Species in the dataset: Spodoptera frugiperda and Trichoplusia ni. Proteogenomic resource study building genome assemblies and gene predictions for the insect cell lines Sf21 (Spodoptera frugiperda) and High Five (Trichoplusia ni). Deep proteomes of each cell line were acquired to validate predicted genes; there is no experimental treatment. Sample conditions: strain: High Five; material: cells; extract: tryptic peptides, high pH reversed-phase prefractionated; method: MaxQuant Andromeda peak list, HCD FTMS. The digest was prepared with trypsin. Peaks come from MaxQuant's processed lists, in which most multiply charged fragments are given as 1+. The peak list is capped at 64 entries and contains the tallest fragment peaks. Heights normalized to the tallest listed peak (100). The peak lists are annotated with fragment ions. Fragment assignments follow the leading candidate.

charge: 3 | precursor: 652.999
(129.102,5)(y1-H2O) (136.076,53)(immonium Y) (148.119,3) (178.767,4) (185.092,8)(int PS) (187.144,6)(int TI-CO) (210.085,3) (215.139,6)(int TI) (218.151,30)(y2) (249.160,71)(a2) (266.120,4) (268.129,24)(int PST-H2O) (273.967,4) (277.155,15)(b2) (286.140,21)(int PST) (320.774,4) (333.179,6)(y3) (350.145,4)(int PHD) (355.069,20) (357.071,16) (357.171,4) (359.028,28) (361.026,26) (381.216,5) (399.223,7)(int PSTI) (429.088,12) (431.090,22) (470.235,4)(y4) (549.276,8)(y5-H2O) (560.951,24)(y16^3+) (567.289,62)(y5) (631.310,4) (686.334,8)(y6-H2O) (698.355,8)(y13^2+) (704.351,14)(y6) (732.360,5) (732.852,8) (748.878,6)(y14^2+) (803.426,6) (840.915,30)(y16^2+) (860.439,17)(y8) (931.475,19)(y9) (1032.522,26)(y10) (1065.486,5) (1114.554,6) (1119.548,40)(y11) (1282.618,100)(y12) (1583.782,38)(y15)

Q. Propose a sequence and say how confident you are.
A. LYPSTIYSTAGVHPHDAK - 99%